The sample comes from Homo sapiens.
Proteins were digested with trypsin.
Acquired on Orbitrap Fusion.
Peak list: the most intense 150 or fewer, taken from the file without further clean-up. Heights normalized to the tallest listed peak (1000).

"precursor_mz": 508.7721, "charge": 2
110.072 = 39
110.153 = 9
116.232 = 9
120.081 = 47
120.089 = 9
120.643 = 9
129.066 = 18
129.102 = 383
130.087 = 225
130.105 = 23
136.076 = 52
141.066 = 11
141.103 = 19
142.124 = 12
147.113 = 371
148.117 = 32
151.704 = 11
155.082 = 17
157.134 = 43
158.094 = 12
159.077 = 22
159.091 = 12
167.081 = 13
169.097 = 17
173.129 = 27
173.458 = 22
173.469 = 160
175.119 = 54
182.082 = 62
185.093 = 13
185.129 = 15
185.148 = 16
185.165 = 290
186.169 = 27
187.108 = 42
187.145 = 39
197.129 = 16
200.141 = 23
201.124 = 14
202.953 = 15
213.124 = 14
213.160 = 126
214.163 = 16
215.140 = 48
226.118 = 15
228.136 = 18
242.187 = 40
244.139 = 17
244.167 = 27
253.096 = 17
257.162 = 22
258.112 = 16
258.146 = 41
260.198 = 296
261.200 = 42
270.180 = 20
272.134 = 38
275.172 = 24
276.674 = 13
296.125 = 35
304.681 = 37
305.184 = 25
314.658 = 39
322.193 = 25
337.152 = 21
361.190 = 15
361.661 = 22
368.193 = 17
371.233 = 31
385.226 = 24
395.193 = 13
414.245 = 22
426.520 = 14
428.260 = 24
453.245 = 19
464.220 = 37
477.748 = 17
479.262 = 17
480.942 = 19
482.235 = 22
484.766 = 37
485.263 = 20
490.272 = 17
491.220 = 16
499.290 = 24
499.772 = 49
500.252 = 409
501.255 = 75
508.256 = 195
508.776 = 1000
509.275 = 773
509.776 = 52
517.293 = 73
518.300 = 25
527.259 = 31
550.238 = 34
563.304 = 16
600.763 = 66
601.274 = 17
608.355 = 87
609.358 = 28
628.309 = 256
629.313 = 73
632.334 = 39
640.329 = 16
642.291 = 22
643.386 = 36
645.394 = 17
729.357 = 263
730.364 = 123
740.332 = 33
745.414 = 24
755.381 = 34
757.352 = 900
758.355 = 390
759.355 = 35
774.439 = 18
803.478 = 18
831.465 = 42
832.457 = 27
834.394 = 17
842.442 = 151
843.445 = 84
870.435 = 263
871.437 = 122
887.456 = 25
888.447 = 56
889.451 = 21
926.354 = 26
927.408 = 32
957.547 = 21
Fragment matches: 129.10 [y1-H2O]; 130.09 [y1-NH3]; 130.11 [y1-H2O M+1]; 147.11 [y1]; 148.12 [y1 M+1]; 242.19 [y2-H2O]; 244.14 [a2]; 258.11 [int QE]; 260.20 [y2]; 261.20 [y2 M+1]; 272.13 [b2]; 314.66 [b5^2]; 368.19 [b3-NH3]; 371.23 [y3-H2O]; 385.23 [b3]; 482.24 [b4-H2O]; 499.29 [y4-H2O]; 499.77 [parent-H2O^2]; 500.25 [b4]; 501.26 [b4 M+1]; 508.78 [parent^2]; 509.28 [parent^2 M+1]; 509.78 [parent^2 M+2]; 517.29 [y4]; 518.30 [y4 M+1]; 628.31 [b5]; 629.31 [b5 M+1]; 632.33 [y5]; 729.36 [a6]; 730.36 [a6 M+1]; 740.33 [b6-NH3]; 745.41 [y6]; 757.35 [b6]; 758.36 [b6 M+1]; 759.36 [b6 M+2]; 842.44 [a7]; 843.45 [a7 M+1]; 870.44 [b7]; 871.44 [b7 M+1]
Likeliest peptide: (fo)-SRLDQELK - medium or S(fo)RLDQELK - very low
Too few site-determining ions to place the modification firmly.
Precursor neutral mass: 1015.530 Da